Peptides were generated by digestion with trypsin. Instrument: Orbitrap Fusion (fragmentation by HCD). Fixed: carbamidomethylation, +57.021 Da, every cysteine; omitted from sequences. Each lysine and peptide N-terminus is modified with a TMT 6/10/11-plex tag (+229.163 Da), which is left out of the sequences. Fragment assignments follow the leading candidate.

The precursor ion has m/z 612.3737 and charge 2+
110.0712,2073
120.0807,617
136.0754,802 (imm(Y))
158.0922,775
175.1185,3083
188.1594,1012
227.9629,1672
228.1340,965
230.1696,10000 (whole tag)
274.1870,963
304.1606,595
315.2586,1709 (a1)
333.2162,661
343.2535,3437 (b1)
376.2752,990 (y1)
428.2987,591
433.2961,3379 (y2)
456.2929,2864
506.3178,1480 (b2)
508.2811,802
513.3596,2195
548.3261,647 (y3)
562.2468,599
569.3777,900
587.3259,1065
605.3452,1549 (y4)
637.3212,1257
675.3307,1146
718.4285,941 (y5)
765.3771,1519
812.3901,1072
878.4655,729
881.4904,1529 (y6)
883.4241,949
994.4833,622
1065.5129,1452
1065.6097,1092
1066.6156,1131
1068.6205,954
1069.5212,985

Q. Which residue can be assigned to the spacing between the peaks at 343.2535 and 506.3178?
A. gap=163.0643; residue=tyrosine (Y); residue mass=163.0633

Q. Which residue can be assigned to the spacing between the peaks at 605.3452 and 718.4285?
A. Between the peaks lies a gap of 113.0833, matching leucine or isoleucine (L/I), for which the residue mass is 113.0841.

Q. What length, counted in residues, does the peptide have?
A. It has 7 residues.

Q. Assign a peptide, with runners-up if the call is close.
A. {"IYLGDGK": "good, 95%"}

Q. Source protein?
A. GIGYF family protein Gyf (Gyf, Q7KQM6), residues 1479 to 1485 (other genes whose proteins hold it: 1).